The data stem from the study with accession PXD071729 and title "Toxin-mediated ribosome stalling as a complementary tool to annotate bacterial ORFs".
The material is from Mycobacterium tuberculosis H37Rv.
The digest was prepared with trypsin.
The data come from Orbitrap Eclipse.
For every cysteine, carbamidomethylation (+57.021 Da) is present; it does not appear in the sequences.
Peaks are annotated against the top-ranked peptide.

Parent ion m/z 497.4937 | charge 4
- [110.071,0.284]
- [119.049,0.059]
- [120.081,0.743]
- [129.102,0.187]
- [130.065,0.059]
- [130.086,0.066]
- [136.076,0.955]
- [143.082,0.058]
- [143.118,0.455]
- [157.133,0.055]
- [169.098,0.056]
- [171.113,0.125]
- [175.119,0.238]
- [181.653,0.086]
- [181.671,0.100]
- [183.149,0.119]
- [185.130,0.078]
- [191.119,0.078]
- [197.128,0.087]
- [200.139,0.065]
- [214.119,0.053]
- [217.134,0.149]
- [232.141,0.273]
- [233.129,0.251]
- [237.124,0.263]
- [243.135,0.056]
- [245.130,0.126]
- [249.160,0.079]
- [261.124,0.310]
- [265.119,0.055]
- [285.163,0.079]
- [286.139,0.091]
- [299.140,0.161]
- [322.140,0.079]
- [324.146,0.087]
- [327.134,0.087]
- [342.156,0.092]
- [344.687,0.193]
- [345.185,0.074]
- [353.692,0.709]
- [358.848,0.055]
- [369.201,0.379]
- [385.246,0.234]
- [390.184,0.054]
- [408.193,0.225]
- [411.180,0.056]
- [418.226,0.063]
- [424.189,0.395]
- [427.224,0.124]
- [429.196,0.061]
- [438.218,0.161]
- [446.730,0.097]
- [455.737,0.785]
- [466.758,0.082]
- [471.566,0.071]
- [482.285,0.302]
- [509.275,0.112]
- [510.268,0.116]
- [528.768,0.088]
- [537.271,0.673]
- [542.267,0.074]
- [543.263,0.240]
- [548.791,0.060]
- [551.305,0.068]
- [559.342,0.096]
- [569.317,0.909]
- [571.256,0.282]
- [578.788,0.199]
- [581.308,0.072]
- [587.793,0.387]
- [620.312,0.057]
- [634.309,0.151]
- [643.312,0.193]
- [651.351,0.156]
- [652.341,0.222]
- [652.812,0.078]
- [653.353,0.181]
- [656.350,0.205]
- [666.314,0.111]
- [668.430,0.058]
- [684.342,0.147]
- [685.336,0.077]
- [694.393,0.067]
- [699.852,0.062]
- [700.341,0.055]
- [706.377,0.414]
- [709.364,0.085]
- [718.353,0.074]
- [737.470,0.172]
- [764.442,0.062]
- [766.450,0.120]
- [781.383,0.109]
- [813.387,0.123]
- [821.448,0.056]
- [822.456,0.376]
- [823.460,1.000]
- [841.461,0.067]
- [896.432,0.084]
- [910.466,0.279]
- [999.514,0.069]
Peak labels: 110.07 -> imm. H; 120.08 -> imm. F; 136.08 -> imm. Y; 175.12 -> y1; 217.13 -> a2; 232.14 -> y2; 233.13 -> PY-CO internal; 237.12 -> TY-CO internal; 243.14 -> LE internal; 245.13 -> b2; 261.12 -> PY internal; 265.12 -> TY internal; 285.16 -> y5^2; 299.14 -> YY-CO internal; 322.14 -> TYG internal; 327.13 -> YY internal; 342.16 -> GFH internal; 344.69 -> y6-H2O^2; 353.69 -> y6^2; 369.20 -> y3; 390.18 -> b3-H2O; 408.19 -> b3; 418.23 -> y7-H2O^2; 424.19 -> PYY internal; 427.22 -> y7^2; 446.73 -> y8-H2O^2; 455.74 -> y8^2; 482.29 -> y4; 537.27 -> y9^2; 543.26 -> a4; 551.31 -> y5-H2O; 569.32 -> y5; 571.26 -> b4; 578.79 -> y10-H2O^2; 587.79 -> y10^2; 643.31 -> y11-H2O^2; 656.35 -> a5; 666.31 -> PYYLE internal; 684.34 -> b5; 699.85 -> y12-H2O^2; 700.34 -> y12-NH3^2; 706.38 -> y6; 781.38 -> y13-H2O^2; 813.39 -> b6; 910.47 -> y8
Hits: {"FPYYLETYGFHSIHGR": "98%"}
Theoretical neutral mass: 1985.9424 Da; Explained intensity: 64%; Bonds covered: 14 of 15; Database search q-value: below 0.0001; From protein: 2-oxoglutarate oxidoreductase subunit KorB (korB, O53181); Protein positions: 94-109; Residues whose order the peaks leave open: F1-P2